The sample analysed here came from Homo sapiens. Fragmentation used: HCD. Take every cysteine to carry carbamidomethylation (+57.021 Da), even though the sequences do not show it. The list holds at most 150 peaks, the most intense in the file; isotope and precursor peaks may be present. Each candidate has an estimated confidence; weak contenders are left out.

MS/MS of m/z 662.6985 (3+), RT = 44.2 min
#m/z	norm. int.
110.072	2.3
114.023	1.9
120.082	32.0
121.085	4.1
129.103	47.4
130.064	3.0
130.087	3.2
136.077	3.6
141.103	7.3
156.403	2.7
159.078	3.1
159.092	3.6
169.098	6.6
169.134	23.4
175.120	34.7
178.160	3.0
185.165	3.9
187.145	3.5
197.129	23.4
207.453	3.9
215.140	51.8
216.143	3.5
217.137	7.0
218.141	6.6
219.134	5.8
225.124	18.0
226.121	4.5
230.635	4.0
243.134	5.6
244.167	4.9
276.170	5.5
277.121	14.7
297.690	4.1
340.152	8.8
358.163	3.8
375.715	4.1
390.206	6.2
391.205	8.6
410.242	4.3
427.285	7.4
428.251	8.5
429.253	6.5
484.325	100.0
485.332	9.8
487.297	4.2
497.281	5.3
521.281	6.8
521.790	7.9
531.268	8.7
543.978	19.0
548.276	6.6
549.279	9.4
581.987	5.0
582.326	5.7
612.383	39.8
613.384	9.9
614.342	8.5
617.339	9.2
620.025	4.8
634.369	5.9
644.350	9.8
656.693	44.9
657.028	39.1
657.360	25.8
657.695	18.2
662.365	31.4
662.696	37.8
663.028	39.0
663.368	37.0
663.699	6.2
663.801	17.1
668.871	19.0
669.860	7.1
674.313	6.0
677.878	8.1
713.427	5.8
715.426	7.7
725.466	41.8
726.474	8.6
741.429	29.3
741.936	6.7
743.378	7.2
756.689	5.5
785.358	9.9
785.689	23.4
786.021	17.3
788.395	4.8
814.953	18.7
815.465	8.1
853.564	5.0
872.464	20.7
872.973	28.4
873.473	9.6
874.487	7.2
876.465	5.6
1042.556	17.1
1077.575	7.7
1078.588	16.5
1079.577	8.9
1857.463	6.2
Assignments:
  175.12 y1 +R
  484.33 y4 +PVL
  612.38 y5 +Q
  725.47 y6 +L
  853.56 y7 +K
  427.29 y7++
  741.43 y12++
  814.95 y13++ +F
  872.46 y14++ +D
  581.99 y14+++
  243.13 b2 +EL
  358.16 b3 +D
  668.87 y11-NH3++
  225.12 b2-H2O
  340.15 b3-H2O
  743.38 b6-H2O
  215.14 a2
  656.69 p-H2O+++
  662.70 p+++
  169.13 int. PV-CO
  197.13 int. PV
  226.12 int. QP
  276.17 int. FK
  120.08 immonium F
  121.09 immonium F 13C
  216.14 a2 13C
  485.33 y4 13C
  582.33 y14+++ 13C
  613.38 y5 13C
  657.03 p-H2O+++ 13C
  657.36 p-H2O+++ 13C2
  657.70 p-H2O+++ 13C3
  663.03 p+++ 13C
  663.37 p+++ 13C2
  663.70 p+++ 13C3
  726.47 y6 13C
  741.94 y12++ 13C
  872.97 y14++ 13C
  873.47 y14++ 13C2
Best candidate: ELDFKQQEDKLQPVLR
Probability: 99%
PTMs: none
Formula: C88H144N24O28
Mass error: +7.8 ppm
Intensity explained: 62%
Bonds covered: 8 of 15
Species: Homo sapiens
Observed mass: 1985.074 Da